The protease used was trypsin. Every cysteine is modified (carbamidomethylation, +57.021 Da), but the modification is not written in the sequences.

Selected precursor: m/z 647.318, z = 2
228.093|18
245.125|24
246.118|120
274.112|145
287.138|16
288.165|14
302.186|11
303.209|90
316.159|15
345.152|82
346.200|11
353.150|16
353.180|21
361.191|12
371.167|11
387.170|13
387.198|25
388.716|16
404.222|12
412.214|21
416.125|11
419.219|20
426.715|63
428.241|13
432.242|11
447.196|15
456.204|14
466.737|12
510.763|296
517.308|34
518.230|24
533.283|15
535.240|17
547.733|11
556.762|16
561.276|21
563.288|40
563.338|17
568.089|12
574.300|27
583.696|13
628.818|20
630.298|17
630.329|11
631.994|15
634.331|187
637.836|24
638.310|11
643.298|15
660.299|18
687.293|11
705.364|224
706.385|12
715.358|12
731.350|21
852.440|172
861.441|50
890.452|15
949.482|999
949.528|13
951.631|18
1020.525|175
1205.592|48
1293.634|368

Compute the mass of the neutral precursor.
1292.621 Da = 2 × (m/z − 1.00728).

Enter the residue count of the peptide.
Peptide length = 11 residues.

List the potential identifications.
SWAPFAAMEKR
How sure: 99%

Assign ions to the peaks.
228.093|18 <unknown>
245.125|24 <int(PF)>
246.118|120 <a2>
274.112|145 <b2>
287.138|16 <unknown>
288.165|14 <unknown>
302.186|11 <unknown>
303.209|90 <y2>
316.159|15 <unknown>
345.152|82 <b3>
346.200|11 <unknown>
353.150|16 <unknown>
353.180|21 <y6(2+)>
361.191|12 <unknown>
371.167|11 <unknown>
387.170|13 <unknown>
387.198|25 <int(APFA)>
388.716|16 <unknown>
404.222|12 <unknown>
412.214|21 <unknown>
416.125|11 <unknown>
419.219|20 <unknown>
426.715|63 <y7(2+)>
428.241|13 <unknown>
432.242|11 <unknown>
447.196|15 <unknown>
456.204|14 <unknown>
466.737|12 <y8-17(2+)>
510.763|296 <y9(2+)>
517.308|34 <unknown>
518.230|24 <unknown>
533.283|15 <unknown>
535.240|17 <unknown>
547.733|11 <unknown>
556.762|16 <unknown>
561.276|21 <unknown>
563.288|40 <y4>
563.338|17 <unknown>
568.089|12 <unknown>
574.300|27 <unknown>
583.696|13 <unknown>
628.818|20 <unknown>
630.298|17 <unknown>
630.329|11 <unknown>
631.994|15 <unknown>
634.331|187 <y5>
637.836|24 <unknown>
638.310|11 <precursor-18(2+)>
643.298|15 <unknown>
660.299|18 <b6>
687.293|11 <unknown>
705.364|224 <y6>
706.385|12 <unknown>
715.358|12 <unknown>
731.350|21 <b7>
852.440|172 <y7>
861.441|50 <unknown>
890.452|15 <unknown>
949.482|999 <y8>
949.528|13 <unknown>
951.631|18 <unknown>
1020.525|175 <y9>
1205.592|48 <unknown>
1293.634|368 <precursor>